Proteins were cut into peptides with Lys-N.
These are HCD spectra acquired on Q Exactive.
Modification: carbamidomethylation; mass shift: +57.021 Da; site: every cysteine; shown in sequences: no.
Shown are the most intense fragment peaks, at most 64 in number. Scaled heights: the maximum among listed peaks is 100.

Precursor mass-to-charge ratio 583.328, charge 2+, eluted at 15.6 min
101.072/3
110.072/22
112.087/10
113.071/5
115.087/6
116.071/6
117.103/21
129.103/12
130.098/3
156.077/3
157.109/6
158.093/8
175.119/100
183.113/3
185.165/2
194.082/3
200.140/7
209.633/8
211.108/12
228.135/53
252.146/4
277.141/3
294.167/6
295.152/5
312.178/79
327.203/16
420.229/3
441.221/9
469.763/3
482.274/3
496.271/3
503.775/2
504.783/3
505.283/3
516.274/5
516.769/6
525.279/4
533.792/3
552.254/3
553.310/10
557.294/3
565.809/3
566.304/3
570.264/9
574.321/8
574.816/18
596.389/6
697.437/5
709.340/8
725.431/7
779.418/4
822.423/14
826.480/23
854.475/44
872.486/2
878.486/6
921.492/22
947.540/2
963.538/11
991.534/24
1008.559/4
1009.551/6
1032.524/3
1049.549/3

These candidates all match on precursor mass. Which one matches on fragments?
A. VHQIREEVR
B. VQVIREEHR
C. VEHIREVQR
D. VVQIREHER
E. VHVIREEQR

Answer: B (VQVIREEHR).

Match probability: 99%
Assignments:
- 175.119: y1
- 312.178: y2
- 441.221: y3
- 570.264: y4
- 420.229: y6^2
- 469.763: y7^2
- 533.792: y8^2
- 228.135: b2
- 327.203: b3
- 596.389: b5
- 725.431: b6
- 854.475: b7
- 991.534: b8
- 496.271: b8^2
- 157.109: y1-H2O
- 158.093: y1-NH3
- 294.167: y2-H2O
- 295.152: y2-NH3
- 552.254: y4-H2O
- 709.340: y5-NH3
- 822.423: y6-NH3
- 921.492: y7-NH3
- 1049.549: y8-NH3
- 525.279: y8-NH3^2
- 211.108: b2-NH3
- 200.140: a2
- 697.437: a6
- 826.480: a7
- 963.538: a8
- 574.321: prec-H2O^2
- 574.816: prec-NH3^2
- 101.072: immonium Q
- 110.072: immonium H
- 112.087: immonium R-NH3